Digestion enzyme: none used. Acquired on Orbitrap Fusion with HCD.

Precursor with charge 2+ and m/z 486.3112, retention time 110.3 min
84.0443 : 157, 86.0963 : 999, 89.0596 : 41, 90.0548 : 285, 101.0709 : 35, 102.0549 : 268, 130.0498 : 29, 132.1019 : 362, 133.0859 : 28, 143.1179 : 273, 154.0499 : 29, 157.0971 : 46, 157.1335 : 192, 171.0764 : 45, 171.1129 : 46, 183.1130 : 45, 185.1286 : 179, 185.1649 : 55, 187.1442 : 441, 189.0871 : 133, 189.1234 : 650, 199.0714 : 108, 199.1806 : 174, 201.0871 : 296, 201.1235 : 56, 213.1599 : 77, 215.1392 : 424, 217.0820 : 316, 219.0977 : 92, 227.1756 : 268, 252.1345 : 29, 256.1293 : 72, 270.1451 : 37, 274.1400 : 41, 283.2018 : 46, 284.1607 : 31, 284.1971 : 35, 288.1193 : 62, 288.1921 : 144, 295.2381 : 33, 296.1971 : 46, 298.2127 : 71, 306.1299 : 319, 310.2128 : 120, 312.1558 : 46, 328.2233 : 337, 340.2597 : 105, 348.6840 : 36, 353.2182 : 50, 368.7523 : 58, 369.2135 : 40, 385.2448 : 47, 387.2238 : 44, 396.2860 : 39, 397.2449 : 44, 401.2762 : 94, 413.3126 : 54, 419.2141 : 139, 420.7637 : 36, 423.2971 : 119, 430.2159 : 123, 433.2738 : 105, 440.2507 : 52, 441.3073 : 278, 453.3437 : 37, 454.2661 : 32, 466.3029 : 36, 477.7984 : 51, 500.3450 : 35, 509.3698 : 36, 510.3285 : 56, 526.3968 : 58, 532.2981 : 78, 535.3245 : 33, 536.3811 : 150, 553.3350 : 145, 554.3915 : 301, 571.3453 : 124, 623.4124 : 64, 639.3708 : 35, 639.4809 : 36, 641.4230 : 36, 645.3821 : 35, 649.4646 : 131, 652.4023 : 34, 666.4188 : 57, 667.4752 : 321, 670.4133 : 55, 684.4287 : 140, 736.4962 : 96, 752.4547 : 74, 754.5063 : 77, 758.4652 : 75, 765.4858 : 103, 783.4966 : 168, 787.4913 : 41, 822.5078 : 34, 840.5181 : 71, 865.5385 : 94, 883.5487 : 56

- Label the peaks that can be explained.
  132.1019 [y1+]; 189.1234 [y2+]; 288.1921 [y3+]; 401.2762 [y4+]; 500.3450 [y5+]; 787.4913 [y8+]; 185.1286 [b2+]; 298.2127 [b3+]; 385.2448 [b4+]; 571.3453 [b6+]; 684.4287 [b7+]; 783.4966 [b8+]; 840.5181 [b9+]; 171.1129 [y2-H2O+]; 454.2661 [b5-H2O+]; 553.3350 [b6-H2O+]; 666.4188 [b7-H2O+]; 765.4858 [b8-H2O+]; 822.5078 [b9-H2O+]; 157.1335 [a2+]; 477.7984 [parent-NH3++]; 256.1293 [SSV-H2O internal]; 274.1400 [SSV internal]; 387.2238 [LSSV internal]; 86.0963 [imm. L/I]

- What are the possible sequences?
  #1 ALLSSVLVGL (very high)
Probable co-eluting peptide: TLLLLLSEA/2 at m/z 486.80, with 90.0548 [y1+]; 215.1392 [b2+]; 219.0977 [y2+]; 306.1299 [y3+]; 328.2233 [b3+]; 419.2141 [y4+]; 441.3073 [b4+]; 532.2981 [y5+]; 554.3915 [b5+]; 645.3821 [y6+]; 667.4752 [b6+]; 754.5063 [b7+]; 758.4652 [y7+]; 883.5487 [b8+]